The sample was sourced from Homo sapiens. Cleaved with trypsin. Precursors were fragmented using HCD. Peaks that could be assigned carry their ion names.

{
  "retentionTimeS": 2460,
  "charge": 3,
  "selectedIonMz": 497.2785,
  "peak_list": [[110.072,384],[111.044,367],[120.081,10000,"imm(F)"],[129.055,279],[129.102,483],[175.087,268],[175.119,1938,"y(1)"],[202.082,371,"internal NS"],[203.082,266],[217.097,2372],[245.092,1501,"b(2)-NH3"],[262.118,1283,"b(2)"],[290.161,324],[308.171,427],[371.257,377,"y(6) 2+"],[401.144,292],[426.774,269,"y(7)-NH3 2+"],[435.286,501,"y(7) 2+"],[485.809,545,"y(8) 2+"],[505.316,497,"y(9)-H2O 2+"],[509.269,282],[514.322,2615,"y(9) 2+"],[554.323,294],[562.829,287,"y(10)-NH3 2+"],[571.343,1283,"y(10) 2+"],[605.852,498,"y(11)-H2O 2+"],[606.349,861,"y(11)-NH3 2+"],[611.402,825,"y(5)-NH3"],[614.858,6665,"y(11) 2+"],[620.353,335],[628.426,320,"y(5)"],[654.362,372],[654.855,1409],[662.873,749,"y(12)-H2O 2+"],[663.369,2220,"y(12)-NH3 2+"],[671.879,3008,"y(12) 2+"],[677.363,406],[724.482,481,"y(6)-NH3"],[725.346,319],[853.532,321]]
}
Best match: FNSNGTQLLALRR (confidence 99%)
Molecular formula: C64H108N22O19 | Backbone bonds with an ion: 9 of 12 | Organism: Homo sapiens | Measured neutral mass: 1488.814 Da | Stretches of unproven order: L9-R12